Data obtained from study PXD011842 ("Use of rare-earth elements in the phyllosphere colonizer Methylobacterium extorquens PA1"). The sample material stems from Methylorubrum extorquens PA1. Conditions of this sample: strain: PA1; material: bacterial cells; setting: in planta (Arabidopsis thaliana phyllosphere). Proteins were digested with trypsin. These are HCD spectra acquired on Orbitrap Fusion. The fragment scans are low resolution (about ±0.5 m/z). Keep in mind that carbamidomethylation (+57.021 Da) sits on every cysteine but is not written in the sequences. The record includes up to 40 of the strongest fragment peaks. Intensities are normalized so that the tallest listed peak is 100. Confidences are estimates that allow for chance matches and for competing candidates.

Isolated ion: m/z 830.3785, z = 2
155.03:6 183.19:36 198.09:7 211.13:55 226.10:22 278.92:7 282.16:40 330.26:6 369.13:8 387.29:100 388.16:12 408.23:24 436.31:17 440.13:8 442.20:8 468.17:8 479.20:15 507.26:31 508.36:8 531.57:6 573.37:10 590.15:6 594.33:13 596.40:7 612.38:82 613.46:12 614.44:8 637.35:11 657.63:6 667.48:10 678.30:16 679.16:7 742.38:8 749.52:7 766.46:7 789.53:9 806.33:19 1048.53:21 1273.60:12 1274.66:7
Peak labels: 369.13 [y4-H2O], 387.29 [y4], 388.16 [y4 isotope], 408.23 [b3], 479.20 [b4], 590.15 [b5-NH3], 594.33 [y7-H2O], 612.38 [y7], 613.46 [y7 isotope], 678.30 [b6], 679.16 [b6 isotope], 806.33 [b7], 1048.53 [b10], 1273.60 [b13], 1274.66 [b13 isotope]
Best candidate: MM(ox)EAQAQGGQPGAPLAS [tentative] / M(ox)MEAQAQGGQPGAPLAS [tentative]
Species: Methylorubrum extorquens | Neutral mass: 1658.742 Da